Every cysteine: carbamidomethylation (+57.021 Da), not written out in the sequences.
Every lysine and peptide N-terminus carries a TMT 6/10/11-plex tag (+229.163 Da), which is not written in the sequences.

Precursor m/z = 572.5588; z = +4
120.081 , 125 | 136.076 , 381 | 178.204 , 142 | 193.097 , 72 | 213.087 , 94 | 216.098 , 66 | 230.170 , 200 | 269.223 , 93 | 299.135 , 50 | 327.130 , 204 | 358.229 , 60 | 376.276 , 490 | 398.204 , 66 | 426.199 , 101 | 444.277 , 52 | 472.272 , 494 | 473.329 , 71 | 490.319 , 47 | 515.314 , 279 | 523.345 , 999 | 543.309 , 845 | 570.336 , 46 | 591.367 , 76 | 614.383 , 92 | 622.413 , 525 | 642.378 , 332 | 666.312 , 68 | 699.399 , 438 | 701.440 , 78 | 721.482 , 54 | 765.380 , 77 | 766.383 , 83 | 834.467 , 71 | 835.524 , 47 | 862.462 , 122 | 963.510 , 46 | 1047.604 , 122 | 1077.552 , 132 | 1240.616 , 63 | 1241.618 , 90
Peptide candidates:
1. GANAVGYTNYPDNVVFK - 99%
Formula: C99[13C]8H161N23[15N]2O30 | Monoisotopic mass: 2286.2050 Da | Cleavages seen: 14 of 16 | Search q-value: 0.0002 | Observed mass: 2286.206 Da | Residues whose order the peaks leave open: G1-A2, P11-D12
Peak labels:
120.081 , 125 <Imm-F> | 136.076 , 381 <Imm-Y> | 178.204 , 142 <?> | 193.097 , 72 <?> | 213.087 , 94 <internal-PD> | 216.098 , 66 <internal-TN> | 230.170 , 200 <intact tag> | 269.223 , 93 <?> | 299.135 , 50 <?> | 327.130 , 204 <internal-PDN> | 358.229 , 60 <b2+> | 376.276 , 490 <y1+> | 398.204 , 66 <?> | 426.199 , 101 <internal-PDNV> | 444.277 , 52 <a3+> | 472.272 , 494 <b3+> | 473.329 , 71 <?> | 490.319 , 47 <?> | 515.314 , 279 <a4+> | 523.345 , 999 <y2+> | 543.309 , 845 <b4+> | 570.336 , 46 <?> | 591.367 , 76 <?> | 614.383 , 92 <a5+> | 622.413 , 525 <y3+> | 642.378 , 332 <b5+> | 666.312 , 68 <?> | 699.399 , 438 <b6+> | 701.440 , 78 <?> | 721.482 , 54 <y4+> | 765.380 , 77 <?> | 766.383 , 83 <?> | 834.467 , 71 <a7+> | 835.524 , 47 <y5+> | 862.462 , 122 <b7+> | 963.510 , 46 <b8+> | 1047.604 , 122 <y7+> | 1077.552 , 132 <b9+> | 1240.616 , 63 <b10+> | 1241.618 , 90 <b10+ isotope>

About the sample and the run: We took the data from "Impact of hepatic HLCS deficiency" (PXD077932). Sampled organism(s): Mus musculus. Experimental condition: run type: fraction series; material: liver; genotype: Hlcs floxed; time: 24 h fasted; tmt mix: eGFP-injected control and iCre-injected Hlcs liver knockout; fraction: 5. The peptides come from proteins digested with trypsin. Data were collected with HCD fragmentation on Orbitrap Fusion Lumos.